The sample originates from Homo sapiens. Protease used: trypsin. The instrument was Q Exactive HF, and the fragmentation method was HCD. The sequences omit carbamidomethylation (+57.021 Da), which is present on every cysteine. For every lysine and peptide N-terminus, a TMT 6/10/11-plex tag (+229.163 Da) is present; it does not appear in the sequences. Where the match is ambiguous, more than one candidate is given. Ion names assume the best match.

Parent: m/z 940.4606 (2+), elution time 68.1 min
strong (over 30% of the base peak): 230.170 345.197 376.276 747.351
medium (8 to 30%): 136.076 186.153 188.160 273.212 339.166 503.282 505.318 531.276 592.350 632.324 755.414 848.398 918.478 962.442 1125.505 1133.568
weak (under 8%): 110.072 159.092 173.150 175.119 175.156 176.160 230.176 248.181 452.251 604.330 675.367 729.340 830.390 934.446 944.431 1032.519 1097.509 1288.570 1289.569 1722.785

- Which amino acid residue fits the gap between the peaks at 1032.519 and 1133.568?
  That is a gap of 101.049, so it matches threonine (T) (residue mass 101.048).

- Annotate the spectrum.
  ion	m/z
y1	376.276
y2	505.318
y3	592.350
y4	755.414
y5	918.478
y6	1032.519
y7	1133.568
b1	345.197
b2	531.276
b3	632.324
b4	747.351
b5	848.398
b6	962.442
b7	1125.505
b8	1288.570
b4-H2O	729.340
b5-H2O	830.390
b6-H2O	944.431
a2	503.282
a3	604.330
a6	934.446
a7	1097.509
immonium Y	136.076
immonium W	159.092
cleaved tag	230.170
b8 iso1	1289.569

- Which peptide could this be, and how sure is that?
  DWTDTNYYSEK 0.99

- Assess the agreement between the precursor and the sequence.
  Taking 940.4594 as the calculated m/z, the error equals +1.3 ppm.

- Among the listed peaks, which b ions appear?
  b1, b2, b3, b4, b5, b6, b7 and b8.

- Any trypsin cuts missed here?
  None present.